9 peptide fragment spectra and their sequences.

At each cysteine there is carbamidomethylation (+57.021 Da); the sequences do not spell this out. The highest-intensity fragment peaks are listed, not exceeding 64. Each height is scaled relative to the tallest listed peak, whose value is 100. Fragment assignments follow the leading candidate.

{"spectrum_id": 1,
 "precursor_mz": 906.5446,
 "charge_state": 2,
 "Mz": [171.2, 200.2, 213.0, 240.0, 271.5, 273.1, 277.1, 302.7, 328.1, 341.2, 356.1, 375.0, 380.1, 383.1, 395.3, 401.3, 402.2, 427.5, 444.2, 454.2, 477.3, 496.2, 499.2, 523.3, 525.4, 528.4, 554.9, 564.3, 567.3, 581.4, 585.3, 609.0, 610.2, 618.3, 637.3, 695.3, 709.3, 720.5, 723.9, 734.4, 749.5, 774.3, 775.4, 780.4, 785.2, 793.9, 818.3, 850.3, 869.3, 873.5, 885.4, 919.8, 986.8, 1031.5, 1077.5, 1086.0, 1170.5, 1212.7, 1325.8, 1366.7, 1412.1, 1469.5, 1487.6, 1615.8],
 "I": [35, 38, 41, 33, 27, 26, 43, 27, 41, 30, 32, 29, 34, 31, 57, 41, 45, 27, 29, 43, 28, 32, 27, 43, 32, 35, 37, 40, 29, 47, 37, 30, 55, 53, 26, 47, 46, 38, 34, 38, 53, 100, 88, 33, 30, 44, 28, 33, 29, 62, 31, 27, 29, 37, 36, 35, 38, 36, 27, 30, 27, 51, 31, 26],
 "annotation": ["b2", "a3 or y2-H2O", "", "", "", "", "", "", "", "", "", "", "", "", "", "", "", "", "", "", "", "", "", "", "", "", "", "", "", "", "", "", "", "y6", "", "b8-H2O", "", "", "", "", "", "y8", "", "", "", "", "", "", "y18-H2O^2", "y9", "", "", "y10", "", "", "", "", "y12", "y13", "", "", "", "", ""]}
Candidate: GLGATSLLILVGVAIDTAK
Probability correct: 0.90

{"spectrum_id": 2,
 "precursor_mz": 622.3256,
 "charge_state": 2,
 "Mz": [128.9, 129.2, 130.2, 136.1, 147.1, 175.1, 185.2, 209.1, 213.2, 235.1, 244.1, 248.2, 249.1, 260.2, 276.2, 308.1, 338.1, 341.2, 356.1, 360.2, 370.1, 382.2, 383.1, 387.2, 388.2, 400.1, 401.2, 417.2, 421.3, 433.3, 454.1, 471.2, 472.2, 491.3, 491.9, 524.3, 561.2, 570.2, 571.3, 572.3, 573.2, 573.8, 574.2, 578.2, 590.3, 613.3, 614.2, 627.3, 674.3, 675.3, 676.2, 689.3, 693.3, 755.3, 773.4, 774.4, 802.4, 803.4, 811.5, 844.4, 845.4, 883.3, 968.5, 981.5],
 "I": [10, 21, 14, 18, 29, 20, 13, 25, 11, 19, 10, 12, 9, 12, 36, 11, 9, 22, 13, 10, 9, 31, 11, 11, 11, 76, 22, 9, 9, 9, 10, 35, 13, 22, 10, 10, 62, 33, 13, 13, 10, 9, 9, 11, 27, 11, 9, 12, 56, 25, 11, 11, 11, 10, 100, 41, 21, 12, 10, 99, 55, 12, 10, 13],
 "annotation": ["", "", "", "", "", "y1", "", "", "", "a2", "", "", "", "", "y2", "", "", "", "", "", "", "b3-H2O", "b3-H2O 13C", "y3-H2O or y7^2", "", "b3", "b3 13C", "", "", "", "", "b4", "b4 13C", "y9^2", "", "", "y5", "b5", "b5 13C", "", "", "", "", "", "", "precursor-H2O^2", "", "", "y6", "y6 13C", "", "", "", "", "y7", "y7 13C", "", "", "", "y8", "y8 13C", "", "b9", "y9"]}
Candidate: DFHAVIGVETR
Probability correct: 0.99

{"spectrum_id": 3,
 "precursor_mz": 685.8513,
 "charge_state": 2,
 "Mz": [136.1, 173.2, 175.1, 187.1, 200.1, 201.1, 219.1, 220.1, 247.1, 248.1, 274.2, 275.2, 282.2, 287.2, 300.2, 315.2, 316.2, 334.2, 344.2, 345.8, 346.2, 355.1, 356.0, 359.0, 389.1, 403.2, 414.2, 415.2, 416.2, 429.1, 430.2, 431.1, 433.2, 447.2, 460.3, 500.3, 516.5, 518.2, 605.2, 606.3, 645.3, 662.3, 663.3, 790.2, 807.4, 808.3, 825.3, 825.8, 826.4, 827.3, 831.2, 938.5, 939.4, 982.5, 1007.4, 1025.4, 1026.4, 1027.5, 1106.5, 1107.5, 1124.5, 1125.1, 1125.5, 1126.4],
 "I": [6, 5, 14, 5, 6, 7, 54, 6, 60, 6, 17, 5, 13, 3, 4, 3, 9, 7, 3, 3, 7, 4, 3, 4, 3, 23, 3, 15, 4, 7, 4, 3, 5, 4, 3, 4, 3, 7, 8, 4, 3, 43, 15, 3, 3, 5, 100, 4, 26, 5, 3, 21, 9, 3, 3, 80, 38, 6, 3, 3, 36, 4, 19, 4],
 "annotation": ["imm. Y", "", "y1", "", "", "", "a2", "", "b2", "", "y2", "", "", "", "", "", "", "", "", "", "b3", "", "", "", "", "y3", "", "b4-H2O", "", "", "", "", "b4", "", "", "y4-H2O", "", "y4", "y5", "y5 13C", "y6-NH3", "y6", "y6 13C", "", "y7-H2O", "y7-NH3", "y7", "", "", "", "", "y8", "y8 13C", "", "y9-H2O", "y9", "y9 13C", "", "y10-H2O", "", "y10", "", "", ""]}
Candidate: VFVSIYGSDEVR
Probability correct: 0.99

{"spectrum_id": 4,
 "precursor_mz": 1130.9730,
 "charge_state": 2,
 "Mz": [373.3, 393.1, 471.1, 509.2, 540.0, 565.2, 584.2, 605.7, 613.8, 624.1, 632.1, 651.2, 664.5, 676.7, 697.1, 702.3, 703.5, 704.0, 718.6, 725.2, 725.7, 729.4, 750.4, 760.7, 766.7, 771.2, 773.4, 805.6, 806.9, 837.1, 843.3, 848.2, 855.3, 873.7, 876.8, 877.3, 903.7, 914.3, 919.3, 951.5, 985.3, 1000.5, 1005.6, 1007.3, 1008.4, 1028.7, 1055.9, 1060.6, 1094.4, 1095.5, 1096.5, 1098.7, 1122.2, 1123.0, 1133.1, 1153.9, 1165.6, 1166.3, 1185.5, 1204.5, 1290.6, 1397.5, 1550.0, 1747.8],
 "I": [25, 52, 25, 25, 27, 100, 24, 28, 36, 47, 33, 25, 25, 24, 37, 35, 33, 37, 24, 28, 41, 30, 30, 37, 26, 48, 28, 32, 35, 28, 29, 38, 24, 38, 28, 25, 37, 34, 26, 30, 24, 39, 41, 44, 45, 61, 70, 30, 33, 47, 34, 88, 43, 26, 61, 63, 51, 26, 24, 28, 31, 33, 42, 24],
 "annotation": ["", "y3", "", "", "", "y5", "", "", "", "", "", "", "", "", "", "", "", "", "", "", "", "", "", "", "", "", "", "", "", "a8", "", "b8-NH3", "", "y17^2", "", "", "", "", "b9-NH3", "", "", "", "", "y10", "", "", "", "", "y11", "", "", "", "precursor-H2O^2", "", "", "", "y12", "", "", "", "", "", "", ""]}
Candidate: GPNSCTM[Oxidation]TACASGSNAIGDAFR
Probability correct: 0.90

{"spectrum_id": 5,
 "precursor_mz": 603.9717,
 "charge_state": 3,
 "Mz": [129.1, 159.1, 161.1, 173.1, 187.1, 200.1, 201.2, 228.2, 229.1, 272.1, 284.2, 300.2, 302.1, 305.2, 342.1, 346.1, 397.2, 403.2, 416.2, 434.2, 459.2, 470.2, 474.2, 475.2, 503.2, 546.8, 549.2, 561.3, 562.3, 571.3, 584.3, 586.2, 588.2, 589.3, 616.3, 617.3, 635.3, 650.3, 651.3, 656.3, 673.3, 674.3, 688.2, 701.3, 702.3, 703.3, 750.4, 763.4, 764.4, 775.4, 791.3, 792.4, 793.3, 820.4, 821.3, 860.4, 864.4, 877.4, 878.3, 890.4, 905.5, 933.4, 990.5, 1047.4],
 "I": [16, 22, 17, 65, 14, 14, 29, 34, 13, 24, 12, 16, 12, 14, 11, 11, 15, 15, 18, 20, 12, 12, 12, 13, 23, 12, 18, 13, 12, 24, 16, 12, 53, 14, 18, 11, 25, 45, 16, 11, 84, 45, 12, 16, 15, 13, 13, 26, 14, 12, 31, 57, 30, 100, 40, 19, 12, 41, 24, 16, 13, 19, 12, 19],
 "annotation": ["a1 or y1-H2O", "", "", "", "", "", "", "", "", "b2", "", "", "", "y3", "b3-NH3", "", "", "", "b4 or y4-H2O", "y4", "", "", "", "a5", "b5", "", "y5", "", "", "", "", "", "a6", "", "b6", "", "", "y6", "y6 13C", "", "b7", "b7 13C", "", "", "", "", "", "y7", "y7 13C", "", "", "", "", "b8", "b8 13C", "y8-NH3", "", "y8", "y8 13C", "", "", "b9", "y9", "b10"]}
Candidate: RDSGSIGFINLTDETGK
Probability correct: 0.99

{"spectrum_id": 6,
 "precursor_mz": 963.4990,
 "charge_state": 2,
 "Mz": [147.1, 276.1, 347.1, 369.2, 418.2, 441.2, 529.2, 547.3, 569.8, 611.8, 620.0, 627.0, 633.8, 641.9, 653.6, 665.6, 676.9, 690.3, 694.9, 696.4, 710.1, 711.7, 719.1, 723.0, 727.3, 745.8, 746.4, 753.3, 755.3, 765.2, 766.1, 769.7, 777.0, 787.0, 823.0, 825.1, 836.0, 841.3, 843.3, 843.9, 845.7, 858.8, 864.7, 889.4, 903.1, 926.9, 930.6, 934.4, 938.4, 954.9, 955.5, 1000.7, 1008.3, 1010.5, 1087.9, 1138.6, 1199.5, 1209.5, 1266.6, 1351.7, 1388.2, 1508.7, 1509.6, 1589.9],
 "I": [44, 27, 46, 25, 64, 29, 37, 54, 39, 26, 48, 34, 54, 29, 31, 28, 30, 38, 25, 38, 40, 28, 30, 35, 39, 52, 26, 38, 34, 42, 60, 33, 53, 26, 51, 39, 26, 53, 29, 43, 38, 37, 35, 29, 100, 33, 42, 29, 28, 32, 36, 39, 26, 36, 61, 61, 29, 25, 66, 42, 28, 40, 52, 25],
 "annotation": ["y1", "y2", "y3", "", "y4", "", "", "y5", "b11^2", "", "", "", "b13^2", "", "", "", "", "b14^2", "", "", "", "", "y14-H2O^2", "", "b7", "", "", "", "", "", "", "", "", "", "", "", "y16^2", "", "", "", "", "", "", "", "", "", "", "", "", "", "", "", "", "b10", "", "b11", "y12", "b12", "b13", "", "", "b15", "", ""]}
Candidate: GPTSEVRPSVQAGIEAAEK
Probability correct: 0.99

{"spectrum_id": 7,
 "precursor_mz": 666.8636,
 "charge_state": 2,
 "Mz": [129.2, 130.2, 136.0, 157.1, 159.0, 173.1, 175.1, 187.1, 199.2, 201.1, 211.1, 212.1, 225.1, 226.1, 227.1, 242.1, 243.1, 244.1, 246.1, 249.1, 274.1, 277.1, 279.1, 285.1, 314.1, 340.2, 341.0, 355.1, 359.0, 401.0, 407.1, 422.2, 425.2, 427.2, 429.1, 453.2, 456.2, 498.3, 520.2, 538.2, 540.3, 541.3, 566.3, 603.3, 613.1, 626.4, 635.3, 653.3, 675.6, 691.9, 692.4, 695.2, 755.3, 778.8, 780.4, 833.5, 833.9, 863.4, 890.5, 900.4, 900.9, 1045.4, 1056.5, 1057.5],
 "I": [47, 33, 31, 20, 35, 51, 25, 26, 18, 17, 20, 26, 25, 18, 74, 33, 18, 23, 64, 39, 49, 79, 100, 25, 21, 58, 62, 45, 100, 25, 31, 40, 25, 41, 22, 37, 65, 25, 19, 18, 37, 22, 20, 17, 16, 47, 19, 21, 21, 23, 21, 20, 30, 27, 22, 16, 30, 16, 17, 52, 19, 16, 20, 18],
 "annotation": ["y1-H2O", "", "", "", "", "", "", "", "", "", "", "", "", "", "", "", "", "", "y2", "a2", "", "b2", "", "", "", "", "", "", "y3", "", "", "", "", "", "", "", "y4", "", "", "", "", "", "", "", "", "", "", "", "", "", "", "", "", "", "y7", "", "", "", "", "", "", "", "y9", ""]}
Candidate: FEFEIPNPIVK
Probability correct: 0.99

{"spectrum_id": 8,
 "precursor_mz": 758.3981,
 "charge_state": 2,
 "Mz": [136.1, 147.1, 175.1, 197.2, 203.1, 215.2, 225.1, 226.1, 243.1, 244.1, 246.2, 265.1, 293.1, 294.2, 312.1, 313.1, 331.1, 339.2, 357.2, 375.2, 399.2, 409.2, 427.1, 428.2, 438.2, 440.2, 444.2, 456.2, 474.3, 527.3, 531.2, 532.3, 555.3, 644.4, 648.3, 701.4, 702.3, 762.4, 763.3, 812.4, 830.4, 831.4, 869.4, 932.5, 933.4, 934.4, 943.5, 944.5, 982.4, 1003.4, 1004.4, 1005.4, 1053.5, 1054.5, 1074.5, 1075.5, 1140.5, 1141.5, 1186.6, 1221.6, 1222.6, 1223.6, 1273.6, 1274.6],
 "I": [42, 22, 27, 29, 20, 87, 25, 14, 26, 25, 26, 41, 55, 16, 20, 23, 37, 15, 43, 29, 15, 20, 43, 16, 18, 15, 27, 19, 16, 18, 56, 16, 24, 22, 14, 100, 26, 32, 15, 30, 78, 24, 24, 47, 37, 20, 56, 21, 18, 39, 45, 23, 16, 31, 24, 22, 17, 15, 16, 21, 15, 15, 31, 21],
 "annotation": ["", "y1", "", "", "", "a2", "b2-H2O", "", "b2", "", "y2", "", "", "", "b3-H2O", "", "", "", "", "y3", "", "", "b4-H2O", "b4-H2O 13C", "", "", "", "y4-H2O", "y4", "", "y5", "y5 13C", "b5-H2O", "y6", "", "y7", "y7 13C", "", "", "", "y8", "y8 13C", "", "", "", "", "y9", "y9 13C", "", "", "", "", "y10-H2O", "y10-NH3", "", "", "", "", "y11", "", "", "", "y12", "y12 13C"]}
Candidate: ELSDQLEGLGVEVK
Probability correct: 0.99

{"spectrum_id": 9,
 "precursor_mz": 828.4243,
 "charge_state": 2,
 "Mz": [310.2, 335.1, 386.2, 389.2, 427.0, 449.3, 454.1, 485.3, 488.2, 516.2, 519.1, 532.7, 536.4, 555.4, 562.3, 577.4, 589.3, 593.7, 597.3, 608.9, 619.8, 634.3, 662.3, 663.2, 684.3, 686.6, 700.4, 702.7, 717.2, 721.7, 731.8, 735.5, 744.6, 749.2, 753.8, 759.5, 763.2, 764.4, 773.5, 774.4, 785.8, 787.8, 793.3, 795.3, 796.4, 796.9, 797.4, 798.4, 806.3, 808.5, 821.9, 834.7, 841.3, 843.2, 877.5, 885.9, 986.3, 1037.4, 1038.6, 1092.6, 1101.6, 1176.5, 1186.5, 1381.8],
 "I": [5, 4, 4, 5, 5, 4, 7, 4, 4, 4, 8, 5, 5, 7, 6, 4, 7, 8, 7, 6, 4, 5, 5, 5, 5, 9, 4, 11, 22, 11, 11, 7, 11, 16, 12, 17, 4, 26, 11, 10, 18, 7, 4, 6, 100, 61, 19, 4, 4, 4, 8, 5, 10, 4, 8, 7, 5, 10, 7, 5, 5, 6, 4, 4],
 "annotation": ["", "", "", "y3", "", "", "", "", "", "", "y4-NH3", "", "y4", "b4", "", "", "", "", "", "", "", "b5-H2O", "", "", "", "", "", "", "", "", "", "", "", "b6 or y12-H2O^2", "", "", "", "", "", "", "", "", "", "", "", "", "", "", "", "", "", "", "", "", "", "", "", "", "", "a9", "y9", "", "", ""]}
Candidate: [Acetyl]-VQERPPLEEM[Oxidation]TLR
Probability correct: 0.90

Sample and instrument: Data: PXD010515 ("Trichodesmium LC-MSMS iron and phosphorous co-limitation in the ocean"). Source species: Trichodesmium erythraeum IMS101. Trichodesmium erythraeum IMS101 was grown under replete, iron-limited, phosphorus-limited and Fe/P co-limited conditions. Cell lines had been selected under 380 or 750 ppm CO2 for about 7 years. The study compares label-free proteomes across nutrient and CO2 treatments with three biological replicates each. Sample conditions: strain: IMS101. The digest was prepared with trypsin. Instrument for these spectra: Orbitrap Fusion. MS2 resolution: low (0.5 m/z tolerance).